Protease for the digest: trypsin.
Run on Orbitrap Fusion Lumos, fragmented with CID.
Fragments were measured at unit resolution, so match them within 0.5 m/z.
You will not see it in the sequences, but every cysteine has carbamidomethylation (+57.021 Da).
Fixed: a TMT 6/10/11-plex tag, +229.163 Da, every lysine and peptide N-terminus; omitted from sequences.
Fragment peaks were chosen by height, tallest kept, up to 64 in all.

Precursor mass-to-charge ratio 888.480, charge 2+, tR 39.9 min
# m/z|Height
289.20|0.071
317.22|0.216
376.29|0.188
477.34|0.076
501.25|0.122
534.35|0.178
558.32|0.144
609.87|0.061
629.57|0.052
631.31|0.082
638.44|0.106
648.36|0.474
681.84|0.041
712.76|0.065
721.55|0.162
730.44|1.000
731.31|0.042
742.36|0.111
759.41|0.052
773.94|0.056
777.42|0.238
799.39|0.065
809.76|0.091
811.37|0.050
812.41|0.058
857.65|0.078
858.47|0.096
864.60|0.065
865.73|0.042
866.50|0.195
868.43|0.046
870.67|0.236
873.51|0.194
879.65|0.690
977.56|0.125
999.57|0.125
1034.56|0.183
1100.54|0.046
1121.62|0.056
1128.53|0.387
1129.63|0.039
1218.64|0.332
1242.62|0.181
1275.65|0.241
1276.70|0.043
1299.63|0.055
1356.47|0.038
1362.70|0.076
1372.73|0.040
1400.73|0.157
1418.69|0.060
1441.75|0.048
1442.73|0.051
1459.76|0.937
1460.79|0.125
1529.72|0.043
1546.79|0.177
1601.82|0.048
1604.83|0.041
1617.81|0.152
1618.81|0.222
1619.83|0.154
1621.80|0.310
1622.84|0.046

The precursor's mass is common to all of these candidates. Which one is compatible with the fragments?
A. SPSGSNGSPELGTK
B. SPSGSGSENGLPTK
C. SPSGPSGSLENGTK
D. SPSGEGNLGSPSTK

The answer is C, SPSGPSGSLENGTK. Totals of matched b and y ions: 20 for A, 16 for B, 26 for C and 16 for D.

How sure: 99%
Matched peaks: {"730.44": "y(13)²⁺", "1459.76": "y(13)", "879.65": "p-H2O²⁺", "648.36": "y(4)", "1128.53": "b(10)", "1218.64": "y(10)", "1275.65": "y(11)", "777.42": "y(5)", "317.22": "b(1)", "873.51": "y(6)-NH3", "376.29": "y(1)", "1034.56": "y(8)", "1242.62": "b(11)", "534.35": "y(3)", "721.55": "y(13)-H2O²⁺", "1400.73": "b(13)", "558.32": "b(4)", "1460.79": "y(13) isotope", "977.56": "y(7)", "999.57": "b(9)", "501.25": "b(3)", "742.36": "b(6)", "638.44": "y(11)²⁺", "858.47": "a(8)", "631.31": "y(4)-NH3", "1362.70": "y(12)", "477.34": "y(2)", "289.20": "a(1)", "799.39": "b(7)", "609.87": "y(10)²⁺", "1121.62": "y(9)", "1299.63": "b(12)", "759.41": "y(5)-H2O", "1442.73": "y(13)-NH3", "1441.75": "y(13)-H2O", "1100.54": "a(10)", "868.43": "b(8)-H2O", "1276.70": "y(11) isotope", "681.84": "y(12)²⁺", "1372.73": "a(13)", "1129.63": "b(10) isotope"}